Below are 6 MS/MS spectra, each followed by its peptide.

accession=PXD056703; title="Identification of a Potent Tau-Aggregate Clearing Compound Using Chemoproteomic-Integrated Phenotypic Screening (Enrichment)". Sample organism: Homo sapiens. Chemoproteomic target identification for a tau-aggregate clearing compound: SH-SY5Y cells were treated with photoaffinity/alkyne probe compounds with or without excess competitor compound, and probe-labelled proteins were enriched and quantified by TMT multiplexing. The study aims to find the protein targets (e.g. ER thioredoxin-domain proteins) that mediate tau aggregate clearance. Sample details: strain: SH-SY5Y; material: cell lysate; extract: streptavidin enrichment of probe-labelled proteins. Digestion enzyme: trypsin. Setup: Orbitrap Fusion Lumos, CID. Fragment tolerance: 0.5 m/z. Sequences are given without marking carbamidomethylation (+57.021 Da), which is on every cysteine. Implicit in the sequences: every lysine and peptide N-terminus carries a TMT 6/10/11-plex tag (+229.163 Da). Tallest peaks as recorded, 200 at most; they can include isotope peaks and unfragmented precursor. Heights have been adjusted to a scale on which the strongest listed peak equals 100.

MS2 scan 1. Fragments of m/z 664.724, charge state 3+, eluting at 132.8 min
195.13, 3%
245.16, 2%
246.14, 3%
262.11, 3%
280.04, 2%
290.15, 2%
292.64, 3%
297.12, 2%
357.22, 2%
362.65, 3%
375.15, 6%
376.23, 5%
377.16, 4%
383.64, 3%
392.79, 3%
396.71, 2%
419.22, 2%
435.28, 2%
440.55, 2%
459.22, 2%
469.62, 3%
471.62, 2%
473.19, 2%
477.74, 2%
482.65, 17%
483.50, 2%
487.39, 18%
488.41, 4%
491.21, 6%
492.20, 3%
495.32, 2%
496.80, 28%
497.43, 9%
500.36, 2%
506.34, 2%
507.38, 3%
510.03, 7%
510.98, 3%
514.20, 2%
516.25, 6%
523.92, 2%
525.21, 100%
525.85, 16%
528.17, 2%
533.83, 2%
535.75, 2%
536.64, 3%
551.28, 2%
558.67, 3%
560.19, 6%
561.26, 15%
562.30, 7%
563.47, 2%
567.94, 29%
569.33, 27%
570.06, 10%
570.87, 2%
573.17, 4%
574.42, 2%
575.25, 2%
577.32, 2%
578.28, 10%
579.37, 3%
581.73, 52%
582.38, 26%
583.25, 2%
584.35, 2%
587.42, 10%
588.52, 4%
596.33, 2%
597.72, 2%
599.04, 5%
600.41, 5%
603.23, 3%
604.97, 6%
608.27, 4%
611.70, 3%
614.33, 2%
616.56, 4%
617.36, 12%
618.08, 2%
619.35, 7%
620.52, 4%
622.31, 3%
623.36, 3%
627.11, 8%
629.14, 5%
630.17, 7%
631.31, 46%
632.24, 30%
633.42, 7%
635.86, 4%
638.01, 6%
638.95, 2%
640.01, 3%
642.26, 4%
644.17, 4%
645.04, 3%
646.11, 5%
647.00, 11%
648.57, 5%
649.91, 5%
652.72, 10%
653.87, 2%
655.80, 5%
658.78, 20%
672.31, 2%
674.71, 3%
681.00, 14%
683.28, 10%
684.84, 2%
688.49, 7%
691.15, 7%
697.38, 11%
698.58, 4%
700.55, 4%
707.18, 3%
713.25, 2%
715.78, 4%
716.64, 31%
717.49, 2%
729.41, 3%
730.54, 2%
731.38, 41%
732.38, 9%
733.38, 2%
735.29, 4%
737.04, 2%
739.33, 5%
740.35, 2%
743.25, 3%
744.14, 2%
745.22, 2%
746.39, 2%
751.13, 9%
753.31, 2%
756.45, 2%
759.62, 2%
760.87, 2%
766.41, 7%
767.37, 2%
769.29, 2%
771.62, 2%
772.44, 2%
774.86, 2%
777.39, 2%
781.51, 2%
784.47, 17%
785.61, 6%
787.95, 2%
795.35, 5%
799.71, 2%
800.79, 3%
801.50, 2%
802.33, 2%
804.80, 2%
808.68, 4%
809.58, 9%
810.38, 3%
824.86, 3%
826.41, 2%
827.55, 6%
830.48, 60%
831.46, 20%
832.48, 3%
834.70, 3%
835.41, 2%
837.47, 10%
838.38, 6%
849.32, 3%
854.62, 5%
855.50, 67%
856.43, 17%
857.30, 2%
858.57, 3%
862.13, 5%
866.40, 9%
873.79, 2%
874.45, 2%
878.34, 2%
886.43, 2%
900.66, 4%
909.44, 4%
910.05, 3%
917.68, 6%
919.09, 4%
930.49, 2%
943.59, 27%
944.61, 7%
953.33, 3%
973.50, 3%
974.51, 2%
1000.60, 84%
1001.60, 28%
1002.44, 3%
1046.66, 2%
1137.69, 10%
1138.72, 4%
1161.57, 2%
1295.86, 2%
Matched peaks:
ion	m/z
y2 +SR	262.11
y3 +L	375.15
y4 +W	561.26
y6 +VA	731.38
y7 +V	830.48
y8 +I	943.59
y9 +G	1000.60
y10 +H	1137.69
b3 +GSL	487.39
b4 +P	584.35
b5 +L	697.38
b6 +S	784.47
b7 +A	855.50
b8²⁺ +H	496.80
b9²⁺ +G	525.21
b10²⁺ +I	581.73
b11²⁺ +V	631.31
b12²⁺ +V	681.00
b13²⁺ +A	716.64
b14²⁺ +W	809.58
b15²⁺ +L	866.40
b7-H2O	837.47
y10²⁺ or y16³⁺	569.33
p-H2O³⁺	658.78
b3 M+1	488.41
y4 M+1	562.30
b5 M+1	698.58
y6 M+1	732.38
b6 M+1	785.61
y7 M+1	831.46
b7-H2O M+1	838.38
b7 M+1	856.43
y8 M+1	944.61
y9 M+1	1001.60
y10 M+1	1138.72
Assignment: GSLPLSAHGIVVAWLSR
Conf.: 0.99
Alternatives: none in contention
Intensity explained: 55% | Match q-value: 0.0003 | Source protein: Ribosomal biogenesis protein LAS1L (LAS1L, Q9Y4W2) | Residues: 32-48 | Measured neutral mass: 1991.150 Da | Order not shown by the fragments: G1-L3, S16-R17

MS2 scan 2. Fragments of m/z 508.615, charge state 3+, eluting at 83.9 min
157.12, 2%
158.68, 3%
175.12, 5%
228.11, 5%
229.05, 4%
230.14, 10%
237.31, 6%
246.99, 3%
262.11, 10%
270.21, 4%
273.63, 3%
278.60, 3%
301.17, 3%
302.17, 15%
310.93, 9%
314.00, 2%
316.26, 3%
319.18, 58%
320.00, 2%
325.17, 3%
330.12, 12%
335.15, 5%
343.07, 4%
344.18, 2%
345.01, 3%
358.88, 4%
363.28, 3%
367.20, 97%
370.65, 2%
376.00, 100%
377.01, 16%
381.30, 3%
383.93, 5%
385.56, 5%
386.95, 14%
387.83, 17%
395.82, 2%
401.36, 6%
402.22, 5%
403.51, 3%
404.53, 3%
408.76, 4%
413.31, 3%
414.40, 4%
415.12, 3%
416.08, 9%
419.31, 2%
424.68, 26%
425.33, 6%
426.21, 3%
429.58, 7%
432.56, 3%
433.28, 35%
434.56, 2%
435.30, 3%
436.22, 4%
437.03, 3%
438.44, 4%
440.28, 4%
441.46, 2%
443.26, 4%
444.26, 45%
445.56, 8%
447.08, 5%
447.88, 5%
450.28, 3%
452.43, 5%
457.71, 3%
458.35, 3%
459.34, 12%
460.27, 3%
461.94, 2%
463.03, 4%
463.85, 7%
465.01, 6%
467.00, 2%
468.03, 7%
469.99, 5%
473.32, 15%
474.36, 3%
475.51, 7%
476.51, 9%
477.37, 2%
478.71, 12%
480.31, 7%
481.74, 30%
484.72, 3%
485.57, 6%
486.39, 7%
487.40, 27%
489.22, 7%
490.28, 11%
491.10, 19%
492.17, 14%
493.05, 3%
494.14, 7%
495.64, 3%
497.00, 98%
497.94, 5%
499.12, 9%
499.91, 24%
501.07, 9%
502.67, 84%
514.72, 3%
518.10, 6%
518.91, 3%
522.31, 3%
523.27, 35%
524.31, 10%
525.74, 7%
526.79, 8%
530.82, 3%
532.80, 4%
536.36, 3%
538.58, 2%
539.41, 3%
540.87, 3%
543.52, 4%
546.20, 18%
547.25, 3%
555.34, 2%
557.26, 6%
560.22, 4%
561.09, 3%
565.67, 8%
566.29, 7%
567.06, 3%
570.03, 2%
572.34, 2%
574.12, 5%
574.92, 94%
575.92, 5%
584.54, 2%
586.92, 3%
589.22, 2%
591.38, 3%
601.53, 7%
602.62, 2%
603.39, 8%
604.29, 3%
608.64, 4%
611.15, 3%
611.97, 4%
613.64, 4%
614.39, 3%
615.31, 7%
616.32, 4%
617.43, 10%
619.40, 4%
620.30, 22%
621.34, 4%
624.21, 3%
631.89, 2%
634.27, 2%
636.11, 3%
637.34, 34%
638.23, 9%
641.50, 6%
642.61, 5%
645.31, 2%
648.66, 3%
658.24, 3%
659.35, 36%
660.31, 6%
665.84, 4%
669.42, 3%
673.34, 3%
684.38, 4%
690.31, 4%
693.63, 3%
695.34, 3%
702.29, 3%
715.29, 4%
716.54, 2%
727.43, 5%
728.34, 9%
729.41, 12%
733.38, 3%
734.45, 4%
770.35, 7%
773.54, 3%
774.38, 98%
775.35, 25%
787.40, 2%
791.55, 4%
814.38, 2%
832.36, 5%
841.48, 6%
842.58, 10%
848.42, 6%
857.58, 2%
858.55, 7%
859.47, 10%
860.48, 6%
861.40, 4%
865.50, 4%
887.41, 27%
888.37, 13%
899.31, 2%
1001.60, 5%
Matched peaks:
ion	m/z
y2 +M[Oxidation]K	523.27
y2²⁺	262.11
y3 +N	637.34
y3²⁺	319.18
y4²⁺ +L	376.00
y5²⁺ +D	433.28
y6²⁺ +L	490.28
b3 +MNA	546.20
b4 +L	659.35
b4²⁺	330.12
b5 +D	774.38
b5²⁺	387.83
b6 +L	887.41
b6²⁺	444.26
b8²⁺ +NM[Oxidation]	574.92
y3-NH3	620.30
p-H2O³⁺	502.67
y2 M+1	524.31
b3 M+1	547.25
y3-NH3 M+1	621.34
y3 M+1	638.23
b4 M+1	660.31
b5 M+1	775.35
b6 M+1	888.37
Assignment: MNALDLNM[Oxidation]K
Conf.: 0.99
Alternatives: none in contention
Intensity explained: 42% | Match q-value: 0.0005 | Source protein: Heme oxygenase 2 (HMOX2, P30519) | Residues: 206-214 | Measured neutral mass: 1522.823 Da | Order not shown by the fragments: M1-A3

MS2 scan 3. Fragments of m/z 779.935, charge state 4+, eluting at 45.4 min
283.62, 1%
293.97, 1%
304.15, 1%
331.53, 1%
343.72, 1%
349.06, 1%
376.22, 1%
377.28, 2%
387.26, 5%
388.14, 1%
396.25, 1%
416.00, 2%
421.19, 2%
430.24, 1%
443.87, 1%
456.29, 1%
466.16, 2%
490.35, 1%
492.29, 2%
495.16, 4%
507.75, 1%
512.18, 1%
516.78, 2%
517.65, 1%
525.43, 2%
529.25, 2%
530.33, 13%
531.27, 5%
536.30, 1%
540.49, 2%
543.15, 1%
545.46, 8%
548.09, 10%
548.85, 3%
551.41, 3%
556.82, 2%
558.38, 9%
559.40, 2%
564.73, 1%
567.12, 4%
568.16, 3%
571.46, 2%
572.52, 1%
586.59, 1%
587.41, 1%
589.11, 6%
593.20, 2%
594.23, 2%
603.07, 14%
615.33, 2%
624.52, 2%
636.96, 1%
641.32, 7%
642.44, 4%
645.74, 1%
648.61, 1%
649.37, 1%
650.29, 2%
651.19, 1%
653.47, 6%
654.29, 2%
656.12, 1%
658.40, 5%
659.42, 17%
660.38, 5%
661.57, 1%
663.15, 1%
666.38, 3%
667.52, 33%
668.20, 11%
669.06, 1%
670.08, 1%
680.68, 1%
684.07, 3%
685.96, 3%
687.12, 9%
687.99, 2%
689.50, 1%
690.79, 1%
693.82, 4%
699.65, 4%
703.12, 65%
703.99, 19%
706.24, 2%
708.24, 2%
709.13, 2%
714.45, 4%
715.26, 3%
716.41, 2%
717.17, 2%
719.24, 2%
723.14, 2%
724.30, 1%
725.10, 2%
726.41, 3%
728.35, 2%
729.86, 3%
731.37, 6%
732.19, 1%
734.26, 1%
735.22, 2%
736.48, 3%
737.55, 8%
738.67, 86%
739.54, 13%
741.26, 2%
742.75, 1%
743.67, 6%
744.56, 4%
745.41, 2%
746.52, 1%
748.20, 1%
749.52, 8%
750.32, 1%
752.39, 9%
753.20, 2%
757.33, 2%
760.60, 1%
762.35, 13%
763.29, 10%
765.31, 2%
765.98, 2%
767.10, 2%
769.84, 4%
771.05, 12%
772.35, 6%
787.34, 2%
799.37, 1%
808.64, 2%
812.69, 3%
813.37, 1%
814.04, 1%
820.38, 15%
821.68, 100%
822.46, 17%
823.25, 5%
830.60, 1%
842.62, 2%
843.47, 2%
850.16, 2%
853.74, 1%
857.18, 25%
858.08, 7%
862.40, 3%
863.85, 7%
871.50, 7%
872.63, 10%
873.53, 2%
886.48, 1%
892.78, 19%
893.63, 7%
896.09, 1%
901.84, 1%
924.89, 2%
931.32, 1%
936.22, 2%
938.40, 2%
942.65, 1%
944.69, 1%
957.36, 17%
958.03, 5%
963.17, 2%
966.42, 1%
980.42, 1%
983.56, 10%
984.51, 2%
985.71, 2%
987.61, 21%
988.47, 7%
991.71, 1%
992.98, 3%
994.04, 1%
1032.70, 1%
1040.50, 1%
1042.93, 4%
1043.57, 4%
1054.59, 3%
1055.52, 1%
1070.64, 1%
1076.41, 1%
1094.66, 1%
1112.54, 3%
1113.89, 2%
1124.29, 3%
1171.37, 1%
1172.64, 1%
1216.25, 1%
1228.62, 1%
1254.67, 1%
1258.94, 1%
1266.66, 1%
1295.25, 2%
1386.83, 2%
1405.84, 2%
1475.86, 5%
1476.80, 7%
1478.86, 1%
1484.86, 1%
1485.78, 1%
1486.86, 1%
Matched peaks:
ion	m/z
y3 +PGK	530.33
y4 +E	659.42
y6 +PD	871.50
y9²⁺ +GSK	687.12
y10²⁺ +T	737.55
y12²⁺ +PA	821.68
y12³⁺	548.09
y13²⁺ +A	857.18
y15²⁺ +EA	957.36
b8²⁺	603.07
b9²⁺ +E	667.52
b10²⁺ +A	703.12
b11 +A	1475.86
b11²⁺	738.67
b19³⁺	820.38
y16-H2O²⁺	983.56
y14²⁺ or b15-H2O²⁺	892.78
y3 M+1	531.27
y4 M+1	660.38
Assignment: KGEGTTTAEAAPATGSKPDEPGK
Conf.: 0.99
Alternatives: none in contention
Intensity explained: 47% | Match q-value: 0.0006 | Source protein: Neuromodulin (GAP43, P17677) | Residues: 81-103 | Measured neutral mass: 3115.711 Da | Order not shown by the fragments: K1-A8, P12-A13, G15-K17, P18-D19, P21-K23

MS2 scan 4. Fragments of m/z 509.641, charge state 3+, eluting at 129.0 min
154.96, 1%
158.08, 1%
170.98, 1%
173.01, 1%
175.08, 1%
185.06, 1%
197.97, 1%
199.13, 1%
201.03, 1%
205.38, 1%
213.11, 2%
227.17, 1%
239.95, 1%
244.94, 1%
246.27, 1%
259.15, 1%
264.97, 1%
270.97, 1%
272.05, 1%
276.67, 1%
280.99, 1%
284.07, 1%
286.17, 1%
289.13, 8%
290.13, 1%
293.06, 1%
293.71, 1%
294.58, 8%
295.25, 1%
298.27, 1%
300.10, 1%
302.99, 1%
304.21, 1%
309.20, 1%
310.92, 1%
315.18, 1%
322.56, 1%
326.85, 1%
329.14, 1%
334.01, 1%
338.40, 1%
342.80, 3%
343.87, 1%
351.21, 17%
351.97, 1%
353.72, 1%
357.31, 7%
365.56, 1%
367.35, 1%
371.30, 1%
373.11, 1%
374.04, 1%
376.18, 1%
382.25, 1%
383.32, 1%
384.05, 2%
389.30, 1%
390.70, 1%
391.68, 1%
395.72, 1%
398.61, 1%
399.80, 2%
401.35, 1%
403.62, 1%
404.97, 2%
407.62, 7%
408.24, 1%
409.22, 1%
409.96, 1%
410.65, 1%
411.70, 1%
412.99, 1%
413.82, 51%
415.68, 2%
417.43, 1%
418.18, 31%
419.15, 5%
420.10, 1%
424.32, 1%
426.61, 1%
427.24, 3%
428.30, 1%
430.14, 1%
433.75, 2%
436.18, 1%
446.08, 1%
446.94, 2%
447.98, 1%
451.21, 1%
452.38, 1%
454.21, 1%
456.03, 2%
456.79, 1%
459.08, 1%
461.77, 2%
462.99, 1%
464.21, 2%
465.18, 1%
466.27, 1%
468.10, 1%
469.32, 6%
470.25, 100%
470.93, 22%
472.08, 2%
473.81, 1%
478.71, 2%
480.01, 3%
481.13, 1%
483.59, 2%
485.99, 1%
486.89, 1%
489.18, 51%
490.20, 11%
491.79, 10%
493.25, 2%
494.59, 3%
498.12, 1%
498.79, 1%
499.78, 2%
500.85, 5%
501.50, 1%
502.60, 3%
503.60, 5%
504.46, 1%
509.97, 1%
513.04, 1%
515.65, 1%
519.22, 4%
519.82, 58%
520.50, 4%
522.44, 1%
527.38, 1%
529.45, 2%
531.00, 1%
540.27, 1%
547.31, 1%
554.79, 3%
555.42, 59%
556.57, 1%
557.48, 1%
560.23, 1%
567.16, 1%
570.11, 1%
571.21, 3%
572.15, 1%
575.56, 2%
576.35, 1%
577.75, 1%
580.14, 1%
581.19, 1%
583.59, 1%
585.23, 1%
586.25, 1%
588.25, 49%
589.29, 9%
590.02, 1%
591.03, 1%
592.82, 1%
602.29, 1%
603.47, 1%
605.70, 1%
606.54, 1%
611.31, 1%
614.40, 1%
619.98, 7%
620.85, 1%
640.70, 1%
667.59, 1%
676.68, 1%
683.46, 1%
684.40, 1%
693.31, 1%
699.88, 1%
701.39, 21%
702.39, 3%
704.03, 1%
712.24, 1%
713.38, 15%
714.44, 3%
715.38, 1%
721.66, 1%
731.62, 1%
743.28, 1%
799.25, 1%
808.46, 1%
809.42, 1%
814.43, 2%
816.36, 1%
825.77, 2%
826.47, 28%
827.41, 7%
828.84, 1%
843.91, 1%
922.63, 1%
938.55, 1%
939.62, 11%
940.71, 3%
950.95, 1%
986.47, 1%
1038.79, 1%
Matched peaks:
ion	m/z
y2 +NR	289.13
y3 +E	418.18
y4 +A	489.18
y5 +V	588.25
y5²⁺	294.58
y6 +L	701.39
y6²⁺	351.21
y7²⁺ +I	407.62
b4	713.38
b5 +I	826.47
b5²⁺	413.82
b6 +L	939.62
b6²⁺	470.25
b7²⁺ +V	519.82
b8²⁺ +A	555.42
b9²⁺ +E	619.98
y5-NH3	571.21
p-H2O³⁺	503.60
y3 M+1	419.15
y4 M+1	490.20
y5-NH3 M+1	572.15
y5 M+1	589.29
y6 M+1	702.39
b4 M+1	714.44
b5 M+1	827.41
b6 M+1	940.71
Assignment: LLEQILVAENR
Conf.: 0.99
Alternatives: none in contention
Intensity explained: 73% | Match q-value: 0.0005 | Source protein: NAD(+) hydrolase SARM1 (SARM1, Q6SZW1) | Residues: 147-157 | Measured neutral mass: 1525.901 Da | Order not shown by the fragments: L1-Q4, N10-R11

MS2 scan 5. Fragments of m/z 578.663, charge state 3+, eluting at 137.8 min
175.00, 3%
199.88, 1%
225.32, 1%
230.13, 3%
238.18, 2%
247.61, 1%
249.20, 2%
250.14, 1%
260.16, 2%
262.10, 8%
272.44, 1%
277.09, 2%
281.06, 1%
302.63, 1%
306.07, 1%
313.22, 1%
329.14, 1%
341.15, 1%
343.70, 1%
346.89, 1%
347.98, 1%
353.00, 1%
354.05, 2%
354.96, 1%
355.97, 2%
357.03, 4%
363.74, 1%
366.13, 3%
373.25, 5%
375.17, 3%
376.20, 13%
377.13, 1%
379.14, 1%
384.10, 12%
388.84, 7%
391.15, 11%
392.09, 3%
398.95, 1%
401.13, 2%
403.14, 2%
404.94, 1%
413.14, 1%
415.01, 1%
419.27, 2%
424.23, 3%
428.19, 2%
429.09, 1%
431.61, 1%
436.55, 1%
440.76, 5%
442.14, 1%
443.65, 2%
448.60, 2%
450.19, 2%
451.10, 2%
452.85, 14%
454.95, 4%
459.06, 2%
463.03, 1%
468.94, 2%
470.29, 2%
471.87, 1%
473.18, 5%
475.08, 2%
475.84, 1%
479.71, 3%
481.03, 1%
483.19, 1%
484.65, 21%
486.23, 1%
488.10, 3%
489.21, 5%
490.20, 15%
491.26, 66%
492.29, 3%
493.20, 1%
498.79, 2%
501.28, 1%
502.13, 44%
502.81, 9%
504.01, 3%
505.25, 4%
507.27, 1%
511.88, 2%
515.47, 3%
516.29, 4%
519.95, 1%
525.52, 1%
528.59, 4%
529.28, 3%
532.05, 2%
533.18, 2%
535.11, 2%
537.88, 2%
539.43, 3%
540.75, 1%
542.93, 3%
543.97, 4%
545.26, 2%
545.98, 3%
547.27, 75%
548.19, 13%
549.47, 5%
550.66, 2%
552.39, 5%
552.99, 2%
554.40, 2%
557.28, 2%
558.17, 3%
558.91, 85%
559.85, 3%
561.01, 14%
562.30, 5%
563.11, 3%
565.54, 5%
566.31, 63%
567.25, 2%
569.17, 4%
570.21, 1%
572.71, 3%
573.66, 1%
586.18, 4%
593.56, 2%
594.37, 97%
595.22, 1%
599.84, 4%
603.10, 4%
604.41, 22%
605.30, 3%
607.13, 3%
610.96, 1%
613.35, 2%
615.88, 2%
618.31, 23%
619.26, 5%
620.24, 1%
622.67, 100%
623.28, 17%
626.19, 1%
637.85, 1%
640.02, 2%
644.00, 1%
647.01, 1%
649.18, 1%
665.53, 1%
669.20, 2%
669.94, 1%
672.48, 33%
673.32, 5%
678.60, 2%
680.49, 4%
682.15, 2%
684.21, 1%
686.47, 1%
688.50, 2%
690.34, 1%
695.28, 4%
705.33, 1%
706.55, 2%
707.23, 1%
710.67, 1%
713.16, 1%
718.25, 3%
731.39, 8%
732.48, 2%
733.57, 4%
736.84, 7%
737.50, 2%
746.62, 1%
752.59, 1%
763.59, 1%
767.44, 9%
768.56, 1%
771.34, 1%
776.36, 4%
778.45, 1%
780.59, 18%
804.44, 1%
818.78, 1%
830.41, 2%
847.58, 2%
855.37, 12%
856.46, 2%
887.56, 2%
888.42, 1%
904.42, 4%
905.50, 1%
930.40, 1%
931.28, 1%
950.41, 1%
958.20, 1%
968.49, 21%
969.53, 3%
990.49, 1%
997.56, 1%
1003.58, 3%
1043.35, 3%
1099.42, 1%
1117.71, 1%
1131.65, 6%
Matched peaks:
ion	m/z
y1 +R	175.00
y2 +S	262.10
y3 +E	391.15
y4 +V	490.20
y5 +G	547.27
y6 +A	618.31
y7 +L	731.39
y10²⁺ +AGV	479.71
b6	776.36
b8 +AG	904.42
b8²⁺	452.85
b9 +V	1003.58
b9²⁺	502.13
b10²⁺ +L	558.91
b11²⁺ +A	594.37
b12²⁺ +G	622.67
b13²⁺ +V	672.48
b15²⁺ +ES	780.59
y4-NH3	473.18
y5-H2O	529.28
y3 M+1	392.09
y5 M+1	548.19
y6 M+1	619.26
y7 M+1	732.48
b8 M+1	905.50
Assignment: GLYAAAAGVLAGVESR
Conf.: 0.90
Alternatives: none in contention
Intensity explained: 49% | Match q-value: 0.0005 | Source protein: 28S rRNA (cytosine-C(5))-methyltransferase (NSUN5, Q96P11) | Residues: 2-17 | Measured neutral mass: 1732.967 Da | Order not shown by the fragments: G1-A6, A7-G8

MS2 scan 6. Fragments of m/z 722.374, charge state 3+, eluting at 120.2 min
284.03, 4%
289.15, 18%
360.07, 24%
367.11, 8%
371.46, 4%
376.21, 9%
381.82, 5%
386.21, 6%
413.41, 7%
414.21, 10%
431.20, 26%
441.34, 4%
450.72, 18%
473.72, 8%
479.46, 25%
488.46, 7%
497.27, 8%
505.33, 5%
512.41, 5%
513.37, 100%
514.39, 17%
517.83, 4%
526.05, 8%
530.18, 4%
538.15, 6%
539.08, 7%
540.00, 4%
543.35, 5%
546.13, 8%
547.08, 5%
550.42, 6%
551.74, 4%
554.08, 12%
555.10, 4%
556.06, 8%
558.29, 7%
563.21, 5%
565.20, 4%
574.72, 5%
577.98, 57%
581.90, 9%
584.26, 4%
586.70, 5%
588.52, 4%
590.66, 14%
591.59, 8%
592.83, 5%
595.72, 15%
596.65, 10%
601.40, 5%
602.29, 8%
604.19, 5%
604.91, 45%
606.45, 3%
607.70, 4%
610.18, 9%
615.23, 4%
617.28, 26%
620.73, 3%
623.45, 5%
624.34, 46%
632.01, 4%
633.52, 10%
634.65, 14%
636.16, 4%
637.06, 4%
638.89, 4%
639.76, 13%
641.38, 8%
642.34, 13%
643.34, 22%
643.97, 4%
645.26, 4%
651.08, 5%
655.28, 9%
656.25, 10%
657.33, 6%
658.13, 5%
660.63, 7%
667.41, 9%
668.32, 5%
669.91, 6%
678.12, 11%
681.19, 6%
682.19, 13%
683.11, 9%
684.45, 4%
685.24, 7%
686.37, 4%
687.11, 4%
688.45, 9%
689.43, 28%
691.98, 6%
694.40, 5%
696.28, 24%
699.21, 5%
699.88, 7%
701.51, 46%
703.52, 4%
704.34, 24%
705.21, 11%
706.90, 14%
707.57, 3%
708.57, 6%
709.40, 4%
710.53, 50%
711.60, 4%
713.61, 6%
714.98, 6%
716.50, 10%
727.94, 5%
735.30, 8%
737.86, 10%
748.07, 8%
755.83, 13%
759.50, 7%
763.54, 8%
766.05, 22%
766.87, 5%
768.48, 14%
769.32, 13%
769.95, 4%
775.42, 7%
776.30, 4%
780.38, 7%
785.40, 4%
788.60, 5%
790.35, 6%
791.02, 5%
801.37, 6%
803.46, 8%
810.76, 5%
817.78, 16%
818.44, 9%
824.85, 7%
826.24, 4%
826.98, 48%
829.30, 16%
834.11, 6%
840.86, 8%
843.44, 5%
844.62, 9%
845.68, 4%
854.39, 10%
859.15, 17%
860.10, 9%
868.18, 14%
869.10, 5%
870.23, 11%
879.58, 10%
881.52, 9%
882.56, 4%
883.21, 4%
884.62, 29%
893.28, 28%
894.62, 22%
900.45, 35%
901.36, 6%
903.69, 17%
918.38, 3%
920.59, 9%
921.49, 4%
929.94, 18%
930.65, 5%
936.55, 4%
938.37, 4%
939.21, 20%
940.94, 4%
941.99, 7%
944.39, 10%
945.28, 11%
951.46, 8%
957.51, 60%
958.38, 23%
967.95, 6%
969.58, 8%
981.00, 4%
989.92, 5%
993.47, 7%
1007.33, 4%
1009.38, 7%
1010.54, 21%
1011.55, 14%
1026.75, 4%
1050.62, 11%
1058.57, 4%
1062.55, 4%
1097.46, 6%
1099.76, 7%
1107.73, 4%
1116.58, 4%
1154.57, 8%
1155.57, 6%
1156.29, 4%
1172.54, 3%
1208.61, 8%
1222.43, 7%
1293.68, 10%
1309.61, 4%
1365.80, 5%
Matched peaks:
ion	m/z
y3 +GGR	289.15
y4 +A	360.07
y5 +A	431.20
y6 +W	617.28
y7 +W	803.46
y8 +P	900.45
y8²⁺	450.72
y9 +G	957.51
y9²⁺	479.46
y10 +T	1058.57
y12 +GG	1172.54
y15²⁺ +DGG	701.51
y18²⁺ +PGP	826.98
b3 +LAV	513.37
b5 +PG	667.41
b7 +PD	879.58
b8 +G	936.55
b9 +G	993.47
b10 +G	1050.62
b12 +GT	1208.61
b12²⁺	604.91
b13²⁺ +G	633.52
b16²⁺ +PWW	868.18
b17²⁺ +A	903.69
b18²⁺ +A	939.21
y12-H2O²⁺	577.98
b13-H2O²⁺	624.34
b15-H2O²⁺	766.05
b17-H2O²⁺	894.62
b18-H2O²⁺	929.94
b2 or y5-NH3	414.21
p-H2O³⁺	716.50
b3 M+1	514.39
b5 M+1	668.32
y8 M+1	901.36
y9 M+1	958.38
Assignment: LAVPGPDGGGGTGPWWAAGGR
Conf.: 0.99
Alternatives: none in contention
Intensity explained: 39% | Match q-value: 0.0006 | Source protein: NAD(+) hydrolase SARM1 (SARM1, Q6SZW1) | Residues: 28-48 | Measured neutral mass: 2164.100 Da | Order not shown by the fragments: L1-V3, P4-G5, G19-R21